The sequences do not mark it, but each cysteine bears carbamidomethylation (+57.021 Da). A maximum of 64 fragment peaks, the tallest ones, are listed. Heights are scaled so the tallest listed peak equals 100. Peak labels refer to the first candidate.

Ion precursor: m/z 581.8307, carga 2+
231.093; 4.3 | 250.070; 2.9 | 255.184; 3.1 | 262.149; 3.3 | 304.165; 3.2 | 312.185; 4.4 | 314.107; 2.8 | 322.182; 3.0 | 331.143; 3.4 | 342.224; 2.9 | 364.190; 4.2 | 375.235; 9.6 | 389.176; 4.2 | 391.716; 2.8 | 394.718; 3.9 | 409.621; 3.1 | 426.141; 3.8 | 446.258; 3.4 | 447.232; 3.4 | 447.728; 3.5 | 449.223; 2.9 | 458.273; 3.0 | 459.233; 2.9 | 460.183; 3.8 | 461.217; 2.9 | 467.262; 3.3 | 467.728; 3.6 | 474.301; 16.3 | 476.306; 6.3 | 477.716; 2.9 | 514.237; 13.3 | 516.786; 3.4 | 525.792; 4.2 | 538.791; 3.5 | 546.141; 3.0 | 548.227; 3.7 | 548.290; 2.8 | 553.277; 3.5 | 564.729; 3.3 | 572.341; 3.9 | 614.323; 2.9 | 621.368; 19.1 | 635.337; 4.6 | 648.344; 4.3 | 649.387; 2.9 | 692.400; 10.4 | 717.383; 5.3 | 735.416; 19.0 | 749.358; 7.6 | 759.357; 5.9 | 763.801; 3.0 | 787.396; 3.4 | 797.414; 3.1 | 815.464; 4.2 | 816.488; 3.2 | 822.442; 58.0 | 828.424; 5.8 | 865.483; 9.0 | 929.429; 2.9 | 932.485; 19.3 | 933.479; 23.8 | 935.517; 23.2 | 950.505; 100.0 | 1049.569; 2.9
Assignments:
262.149 y2 +SR
375.235 y3 +L
474.301 y4 +V
621.368 y5 +F
735.416 y6 +N
822.442 y7 +S
950.505 y8 +Q
1049.569 y9 +V
932.485 y8-H2O
933.479 y8-NH3
Proposed sequence: IVQSNFVLSR, probability 0.99
Mods: none; Molecular formula: C52H87N15O15; Monoisotopic mass: 1161.6506 Da; Error: -3.2 ppm; Matched intensity: 53%; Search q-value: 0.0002; From protein: ADP-L-glycero-D-manno-heptose-6-epimerase (hldD, A0A0H3C831); Observed mass: 1161.647 Da; Stretches of unproven order: S9-R10

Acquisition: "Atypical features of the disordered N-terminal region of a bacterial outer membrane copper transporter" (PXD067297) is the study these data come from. The origin of the sample is Caulobacter vibrioides NA1000. Conditions of this sample: strain: NA1000; medium: PYE. Protease for the digest: trypsin. Data were collected on timsTOF Pro.